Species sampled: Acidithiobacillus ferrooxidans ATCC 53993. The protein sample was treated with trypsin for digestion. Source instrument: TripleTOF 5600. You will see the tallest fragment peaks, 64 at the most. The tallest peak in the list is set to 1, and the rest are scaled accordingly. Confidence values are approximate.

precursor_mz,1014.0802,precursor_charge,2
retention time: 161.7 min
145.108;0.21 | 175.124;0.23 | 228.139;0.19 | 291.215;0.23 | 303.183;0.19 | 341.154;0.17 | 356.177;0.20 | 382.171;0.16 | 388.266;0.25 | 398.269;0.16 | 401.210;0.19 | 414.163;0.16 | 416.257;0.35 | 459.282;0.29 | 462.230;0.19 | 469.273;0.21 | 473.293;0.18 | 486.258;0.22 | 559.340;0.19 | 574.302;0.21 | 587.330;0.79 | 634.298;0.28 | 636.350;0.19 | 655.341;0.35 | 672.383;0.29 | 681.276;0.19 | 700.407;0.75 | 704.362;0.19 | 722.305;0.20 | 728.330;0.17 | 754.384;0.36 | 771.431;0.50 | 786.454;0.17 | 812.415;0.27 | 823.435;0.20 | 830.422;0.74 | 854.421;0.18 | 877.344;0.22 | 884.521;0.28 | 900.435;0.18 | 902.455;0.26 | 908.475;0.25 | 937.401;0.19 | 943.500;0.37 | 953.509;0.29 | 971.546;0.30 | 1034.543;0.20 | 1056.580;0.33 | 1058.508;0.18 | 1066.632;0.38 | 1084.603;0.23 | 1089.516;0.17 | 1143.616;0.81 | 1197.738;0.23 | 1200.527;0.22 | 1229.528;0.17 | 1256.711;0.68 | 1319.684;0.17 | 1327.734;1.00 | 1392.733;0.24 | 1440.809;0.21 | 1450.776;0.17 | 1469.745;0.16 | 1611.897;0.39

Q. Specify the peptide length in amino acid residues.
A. Residue count: 19.

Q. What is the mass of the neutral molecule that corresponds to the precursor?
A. Neutral mass: 2026.146 Da; formula: (m/z − 1.00728) × 2.

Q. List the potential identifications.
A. [iTRAQ4plex]-ASIGNLALSLLPVTESAAR (firm, 99%)

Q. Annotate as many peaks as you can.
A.
tag ion: 145.108
b2+: 303.183
a3+: 388.266
b3+: 416.257
b4+: 473.293
b5+: 587.330
b6+: 700.407
b7+: 771.431
y8-H2O+: 812.415
y8+: 830.422
b8+: 884.521
y9+: 943.500
b9+: 971.546
y10+: 1056.580
b10-H2O+: 1066.632
y11+: 1143.616
b11+: 1197.738
y12+: 1256.711
y13+: 1327.734
y14+: 1440.809
y16+: 1611.897

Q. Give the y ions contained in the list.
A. y8, y9, y10, y11, y12, y13, y14 and y16.

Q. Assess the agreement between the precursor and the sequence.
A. The error is -4.2 ppm relative to the theoretical m/z of 1014.0845.